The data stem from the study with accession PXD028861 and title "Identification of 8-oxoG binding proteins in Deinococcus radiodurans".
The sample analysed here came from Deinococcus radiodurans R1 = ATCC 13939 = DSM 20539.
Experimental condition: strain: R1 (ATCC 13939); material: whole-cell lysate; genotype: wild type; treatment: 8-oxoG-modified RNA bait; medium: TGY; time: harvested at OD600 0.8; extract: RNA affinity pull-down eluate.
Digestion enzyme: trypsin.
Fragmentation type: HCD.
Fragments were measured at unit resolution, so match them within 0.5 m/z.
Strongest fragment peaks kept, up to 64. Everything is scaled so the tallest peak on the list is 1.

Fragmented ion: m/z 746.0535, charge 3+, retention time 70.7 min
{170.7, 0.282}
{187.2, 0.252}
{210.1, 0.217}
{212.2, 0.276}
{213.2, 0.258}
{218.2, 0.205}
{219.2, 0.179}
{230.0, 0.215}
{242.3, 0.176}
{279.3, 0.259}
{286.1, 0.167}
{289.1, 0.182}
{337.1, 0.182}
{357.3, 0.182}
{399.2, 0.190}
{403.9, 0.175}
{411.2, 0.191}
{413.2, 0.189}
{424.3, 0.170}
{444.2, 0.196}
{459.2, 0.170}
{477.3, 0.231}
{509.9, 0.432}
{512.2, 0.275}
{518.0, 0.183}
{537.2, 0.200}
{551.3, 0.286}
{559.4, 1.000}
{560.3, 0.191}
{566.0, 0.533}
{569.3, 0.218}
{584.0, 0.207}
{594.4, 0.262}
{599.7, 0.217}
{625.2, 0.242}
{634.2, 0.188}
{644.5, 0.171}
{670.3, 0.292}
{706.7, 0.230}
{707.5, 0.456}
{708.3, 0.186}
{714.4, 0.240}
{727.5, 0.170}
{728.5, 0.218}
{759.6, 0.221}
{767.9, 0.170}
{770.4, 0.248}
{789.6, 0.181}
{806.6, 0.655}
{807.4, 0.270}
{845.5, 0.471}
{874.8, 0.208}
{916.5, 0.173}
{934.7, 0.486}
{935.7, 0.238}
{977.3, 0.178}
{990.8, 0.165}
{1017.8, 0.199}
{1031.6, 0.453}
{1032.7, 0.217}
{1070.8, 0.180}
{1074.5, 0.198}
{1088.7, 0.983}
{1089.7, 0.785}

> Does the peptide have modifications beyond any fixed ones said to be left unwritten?
No reportable modification.

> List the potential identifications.
LVHDELVQTLGGESAQPSLDK
Match confidence: 99%

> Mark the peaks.
559.4,y5
845.5,y8 +SAQ
1031.6,y10 +GE
1088.7,y11 +G
594.4,b5
707.5,b6 +L
806.6,b7 +V
403.9,b7^2
934.7,b8 +Q
566.0,b10-18^2
560.3,y5 iso1
935.7,b8 iso1
1032.7,y10 iso1
1089.7,y11 iso1

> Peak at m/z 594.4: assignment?
The m/z 594.4 peak is b5, meaning the first 5 residues (LVHDE), charge 1+.

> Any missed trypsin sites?
None present.